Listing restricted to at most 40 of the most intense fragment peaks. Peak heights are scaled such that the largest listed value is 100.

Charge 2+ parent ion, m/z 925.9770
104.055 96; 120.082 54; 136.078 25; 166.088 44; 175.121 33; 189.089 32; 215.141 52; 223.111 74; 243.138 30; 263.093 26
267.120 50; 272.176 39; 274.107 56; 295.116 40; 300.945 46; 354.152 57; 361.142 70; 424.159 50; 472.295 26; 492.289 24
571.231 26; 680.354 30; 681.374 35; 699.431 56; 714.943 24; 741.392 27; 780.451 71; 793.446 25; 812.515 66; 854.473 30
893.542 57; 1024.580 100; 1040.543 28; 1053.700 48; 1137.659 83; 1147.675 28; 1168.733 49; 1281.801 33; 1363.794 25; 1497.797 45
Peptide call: LGLPYHVIMLSTGDMGF
Conf.: firm
Runners-up: n/a
Modified residues: none
Molecular formula: C85H131N19O23S2
Calculated monoisotopic mass: 1849.9107 Da
Mass error: +15.5 ppm
Bond coverage: 8 of 16
Residues the ladder does not order: L1-H6, S11-D14
Assigned peaks:
ion	m/z
M immonium	104.055
F immonium	120.082
Y immonium	136.078
y1	166.088
int(ST)	189.089
y2	223.111
int(TGD)	274.107
y3	354.152
int(STGD)	361.142
b6	681.374
b7	780.451
b8	893.542
b9	1024.580
b10	1137.659
b14	1497.797

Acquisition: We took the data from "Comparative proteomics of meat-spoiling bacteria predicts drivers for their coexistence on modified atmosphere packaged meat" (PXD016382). Sample details: material: bacterial cells; medium: meat simulation medium; time: exponential growth phase. The protease here was trypsin. Recorded with HCD fragmentation (instrument: Q Exactive HF-X).